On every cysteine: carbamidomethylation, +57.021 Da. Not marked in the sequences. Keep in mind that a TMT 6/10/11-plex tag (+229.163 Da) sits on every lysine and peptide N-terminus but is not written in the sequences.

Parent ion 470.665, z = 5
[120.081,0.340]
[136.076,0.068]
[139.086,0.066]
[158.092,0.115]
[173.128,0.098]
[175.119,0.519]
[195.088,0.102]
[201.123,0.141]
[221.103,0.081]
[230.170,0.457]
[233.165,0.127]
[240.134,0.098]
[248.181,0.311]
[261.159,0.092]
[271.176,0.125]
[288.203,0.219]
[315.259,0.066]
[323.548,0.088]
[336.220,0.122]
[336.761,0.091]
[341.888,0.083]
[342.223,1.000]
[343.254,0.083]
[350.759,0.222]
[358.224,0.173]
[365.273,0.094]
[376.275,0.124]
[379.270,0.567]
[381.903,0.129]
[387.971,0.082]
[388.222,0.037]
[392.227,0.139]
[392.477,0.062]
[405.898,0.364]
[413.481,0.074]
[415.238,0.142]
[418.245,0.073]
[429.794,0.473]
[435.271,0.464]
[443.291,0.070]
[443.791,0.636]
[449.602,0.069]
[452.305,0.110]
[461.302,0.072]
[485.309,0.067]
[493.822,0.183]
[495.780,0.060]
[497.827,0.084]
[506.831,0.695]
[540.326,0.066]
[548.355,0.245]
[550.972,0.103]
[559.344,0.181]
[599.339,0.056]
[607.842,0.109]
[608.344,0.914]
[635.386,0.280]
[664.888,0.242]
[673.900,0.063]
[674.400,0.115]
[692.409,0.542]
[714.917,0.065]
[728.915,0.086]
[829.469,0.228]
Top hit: LKGEMM[Oxidation]DLQHGSLFLR
Match confidence: 60%
Runners-up: LKGEM[Oxidation]MDLQHGSLFLR (confidence 30%)
Same sequence; the site is what is uncertain.
From protein: L-lactate dehydrogenase A chain (LDHA, P00338) | Position in protein: 58-73 | Organism: Homo sapiens
Fragment matches, taking the likeliest candidate:
b4^2: 443.791
b3^2: 379.270
y6: 692.409
y1: 175.119
y3: 435.271
cleaved tag: 230.170
imm(F): 120.081
y5: 635.386
y4: 548.355
y7: 829.469
b2^2: 350.759
y2: 288.203
y7^2: 415.238
y2-17: 271.176
y6-18: 674.400
y1-17: 158.092
b1: 343.254
y3-17: 418.245
a1: 315.259

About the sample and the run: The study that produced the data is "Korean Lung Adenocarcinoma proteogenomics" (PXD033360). Derived from Homo sapiens. Recorded for this sample: material: lung tissue; clinical group: never-smoker lung adenocarcinoma without EGFR or ALK alteration; extract: tryptic peptides, high-pH reversed-phase fraction, global proteome; fraction: 5. The protein sample was treated with trypsin for digestion. Spectra were acquired by HCD fragmentation; the instrument was Q Exactive.